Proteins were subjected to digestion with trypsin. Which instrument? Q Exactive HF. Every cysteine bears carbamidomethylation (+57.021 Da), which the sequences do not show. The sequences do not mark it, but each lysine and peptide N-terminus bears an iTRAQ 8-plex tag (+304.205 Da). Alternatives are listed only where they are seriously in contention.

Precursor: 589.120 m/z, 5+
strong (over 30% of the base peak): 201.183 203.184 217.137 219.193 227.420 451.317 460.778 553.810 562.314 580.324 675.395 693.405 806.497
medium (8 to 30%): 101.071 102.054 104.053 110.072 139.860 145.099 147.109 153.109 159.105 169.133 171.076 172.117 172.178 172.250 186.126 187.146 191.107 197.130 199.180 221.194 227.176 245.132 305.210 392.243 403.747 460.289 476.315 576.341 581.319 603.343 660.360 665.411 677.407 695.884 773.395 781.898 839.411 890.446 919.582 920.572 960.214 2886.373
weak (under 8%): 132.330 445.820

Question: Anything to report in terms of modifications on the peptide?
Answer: Nope.

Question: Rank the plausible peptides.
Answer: STSIIIMLTDGDANVGESRPEK, 99%

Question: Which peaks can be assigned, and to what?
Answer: 102.054 -> E immonium, 104.053 -> M immonium, 199.180 -> int. II-CO, 217.137 -> int. IM-CO, 227.176 -> int. II, 245.132 -> int. IM, 305.210 -> intact tag, 392.243 -> b1, 451.317 -> y1, 460.778 -> y5++, 553.810 -> y7++, 562.314 -> b3-H2O, 580.324 -> b3, 603.343 -> y8++, 660.360 -> y9++, 665.411 -> a4, 675.395 -> b4-H2O, 677.407 -> y3, 693.405 -> b4, 695.884 -> y10++, 773.395 -> y12-NH3++, 781.898 -> y12++, 806.497 -> b5, 839.411 -> y13++, 919.582 -> b6

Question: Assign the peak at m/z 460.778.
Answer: At m/z 460.778 the ion is y5++, which denotes the last 5 residues (SRPEK), charge 2+.

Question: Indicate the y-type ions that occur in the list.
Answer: y1, y3, y5, y7, y8, y9, y10, y12 and y13.

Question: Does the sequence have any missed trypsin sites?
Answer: It has none.